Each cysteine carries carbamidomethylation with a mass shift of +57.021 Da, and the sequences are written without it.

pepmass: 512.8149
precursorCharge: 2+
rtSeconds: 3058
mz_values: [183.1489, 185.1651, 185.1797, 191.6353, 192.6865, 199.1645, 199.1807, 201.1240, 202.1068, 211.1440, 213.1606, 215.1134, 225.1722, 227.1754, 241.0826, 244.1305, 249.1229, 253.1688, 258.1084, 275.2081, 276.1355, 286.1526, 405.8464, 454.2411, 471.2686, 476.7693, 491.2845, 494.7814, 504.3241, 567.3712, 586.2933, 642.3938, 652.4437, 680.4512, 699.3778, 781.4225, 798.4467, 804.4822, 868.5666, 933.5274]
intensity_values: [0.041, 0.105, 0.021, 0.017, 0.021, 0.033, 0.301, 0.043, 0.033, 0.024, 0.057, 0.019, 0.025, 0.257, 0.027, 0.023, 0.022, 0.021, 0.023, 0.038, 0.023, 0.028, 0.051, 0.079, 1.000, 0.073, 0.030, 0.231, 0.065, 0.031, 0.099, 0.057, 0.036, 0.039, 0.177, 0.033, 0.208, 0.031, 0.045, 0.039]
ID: LLVLDPAQR (prob. 99%)
Modified residues: none
Molecular formula: C46H81N13O13
Precursor mass error: +7.4 ppm
Cleavages seen: 4 of 8
Source protein: Cyclin-dependent kinase 9 (CDK9, P50750)
What each peak is: 185.1651 (LV-CO internal), 199.1807 (a2), 213.1606 (LV internal), 227.1754 (b2), 286.1526 (y2-NH3), 454.2411 (y4-NH3), 471.2686 (y4), 586.2933 (y5), 699.3778 (y6), 781.4225 (y7-NH3), 798.4467 (y7)

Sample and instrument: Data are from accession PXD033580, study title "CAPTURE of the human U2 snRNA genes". The sample was obtained from Homo sapiens. Experimental condition: strain: HEK293 stably expressing dCas9BAP and BirA; material: crosslinked chromatin; treatment: PSE guide RNA (G6); time: 24 h after guide transfection; extract: streptavidin pull-down of biotinylated dCas9. Protease: trypsin. The spectra come from Q Exactive, and fragmentation was by HCD.